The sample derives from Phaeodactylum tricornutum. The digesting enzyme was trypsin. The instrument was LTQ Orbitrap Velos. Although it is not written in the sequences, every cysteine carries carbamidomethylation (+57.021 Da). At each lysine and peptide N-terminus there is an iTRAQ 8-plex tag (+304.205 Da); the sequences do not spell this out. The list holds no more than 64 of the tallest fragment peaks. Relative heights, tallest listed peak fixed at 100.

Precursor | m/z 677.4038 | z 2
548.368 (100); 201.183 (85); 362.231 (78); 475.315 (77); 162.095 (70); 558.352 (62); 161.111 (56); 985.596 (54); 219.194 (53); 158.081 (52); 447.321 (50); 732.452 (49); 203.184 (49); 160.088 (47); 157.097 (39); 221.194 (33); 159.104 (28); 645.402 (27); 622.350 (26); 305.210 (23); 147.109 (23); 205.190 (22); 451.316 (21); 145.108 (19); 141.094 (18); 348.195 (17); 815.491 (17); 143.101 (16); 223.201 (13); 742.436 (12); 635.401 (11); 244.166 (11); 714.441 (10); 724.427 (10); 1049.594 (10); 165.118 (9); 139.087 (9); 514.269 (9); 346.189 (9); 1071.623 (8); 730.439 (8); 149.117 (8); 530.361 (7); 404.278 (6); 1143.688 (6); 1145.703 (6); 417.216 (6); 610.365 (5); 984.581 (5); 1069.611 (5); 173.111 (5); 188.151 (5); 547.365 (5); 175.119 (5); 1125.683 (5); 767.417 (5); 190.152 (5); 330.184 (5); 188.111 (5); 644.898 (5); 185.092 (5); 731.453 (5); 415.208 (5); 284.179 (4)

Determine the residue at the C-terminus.
K, lysine.

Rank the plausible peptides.
GLM[+15.9949]PSPK
Est. probability: 99%

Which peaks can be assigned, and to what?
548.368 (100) y2; 201.183 (85) unassigned; 362.231 (78) b1; 475.315 (77) b2; 162.095 (70) unassigned; 558.352 (62) b3-CH4SO; 161.111 (56) unassigned; 985.596 (54) unassigned; 219.194 (53) unassigned; 158.081 (52) unassigned; 447.321 (50) a2; 732.452 (49) y4; 203.184 (49) unassigned; 160.088 (47) unassigned; 157.097 (39) unassigned; 221.194 (33) unassigned; 159.104 (28) unassigned; 645.402 (27) precursor-CH4SO²⁺; 622.350 (26) b3; 305.210 (23) intact tag; 147.109 (23) unassigned; 205.190 (22) unassigned; 451.316 (21) y1; 145.108 (19) unassigned; 141.094 (18) unassigned; 348.195 (17) unassigned; 815.491 (17) y5-CH4SO; 143.101 (16) unassigned; 223.201 (13) unassigned; 742.436 (12) b5-CH4SO; 635.401 (11) y3; 244.166 (11) unassigned; 714.441 (10) y4-H2O; 724.427 (10) unassigned; 1049.594 (10) unassigned; 165.118 (9) unassigned; 139.087 (9) unassigned; 514.269 (9) unassigned; 346.189 (9) unassigned; 1071.623 (8) unassigned; 730.439 (8) unassigned; 149.117 (8) unassigned; 530.361 (7) y2-H2O; 404.278 (6) unassigned; 1143.688 (6) unassigned; 1145.703 (6) unassigned; 417.216 (6) unassigned; 610.365 (5) unassigned; 984.581 (5) unassigned; 1069.611 (5) unassigned; 173.111 (5) unassigned; 188.151 (5) unassigned; 547.365 (5) unassigned; 175.119 (5) unassigned; 1125.683 (5) unassigned; 767.417 (5) unassigned; 190.152 (5) unassigned; 330.184 (5) unassigned; 188.111 (5) unassigned; 644.898 (5) unassigned; 185.092 (5) unassigned; 731.453 (5) unassigned; 415.208 (5) unassigned; 284.179 (4) unassigned

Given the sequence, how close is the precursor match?
theoretical_mz=677.4046; error=-1.2 ppm.